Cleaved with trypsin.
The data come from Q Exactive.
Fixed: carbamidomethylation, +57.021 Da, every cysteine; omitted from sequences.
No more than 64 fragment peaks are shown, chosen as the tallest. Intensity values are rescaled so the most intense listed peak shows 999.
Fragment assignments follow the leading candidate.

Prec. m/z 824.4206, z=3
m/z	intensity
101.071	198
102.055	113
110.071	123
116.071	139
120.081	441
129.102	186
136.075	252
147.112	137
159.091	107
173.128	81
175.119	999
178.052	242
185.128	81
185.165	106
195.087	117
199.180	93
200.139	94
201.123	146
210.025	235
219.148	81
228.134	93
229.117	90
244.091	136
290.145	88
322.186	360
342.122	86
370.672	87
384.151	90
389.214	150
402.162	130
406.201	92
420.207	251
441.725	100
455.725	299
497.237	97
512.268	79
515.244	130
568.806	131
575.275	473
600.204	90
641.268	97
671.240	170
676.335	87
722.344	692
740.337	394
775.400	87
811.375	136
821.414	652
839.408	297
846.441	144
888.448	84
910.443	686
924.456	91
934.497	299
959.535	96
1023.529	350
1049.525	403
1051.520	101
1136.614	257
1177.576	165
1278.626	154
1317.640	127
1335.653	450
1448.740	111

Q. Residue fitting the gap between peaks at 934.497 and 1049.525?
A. Peak-to-peak difference 115.028; matches aspartate (D), residue mass 115.027.

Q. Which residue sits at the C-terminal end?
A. Arginine, symbol R.

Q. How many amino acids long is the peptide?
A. It contains 23 residues.

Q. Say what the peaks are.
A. 101.071 Imm-Q, 102.055 Imm-E, 110.071 Imm-H, 120.081 Imm-F, 175.119 y1, 185.128 internal LA, 195.087 b2, 201.123 internal DI-CO, 229.117 internal DI, 244.091 internal QD, 290.145 y2, 342.122 b3, 370.672 b7^2, 389.214 y3, 402.162 internal GTQD, 420.207 b8^2, 455.725 b9^2, 512.268 b10^2, 568.806 b11^2, 575.275 y5, 641.268 b6, 676.335 b7-CH4SO, 722.344 y6, 740.337 b7, 821.414 y7, 839.408 b8, 846.441 b9-CH4SO, 910.443 b9, 934.497 y8, 959.535 b10-CH4SO, 1023.529 b10, 1049.525 y9, 1136.614 b11, 1177.576 y10, 1278.626 y11, 1317.640 y12-H2O, 1335.653 y12, 1448.740 y13

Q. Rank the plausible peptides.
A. GHM[Oxidation]LADVVAIIGTQDIVFGEVDR, almost certain, 99%

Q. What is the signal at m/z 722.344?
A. The peak at m/z 722.344 is assigned to y6, which represents the last 6 residues (FGEVDR), charge 1+.

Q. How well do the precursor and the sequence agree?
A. The m/z calculates to 824.4248, so the error is -5.1 ppm.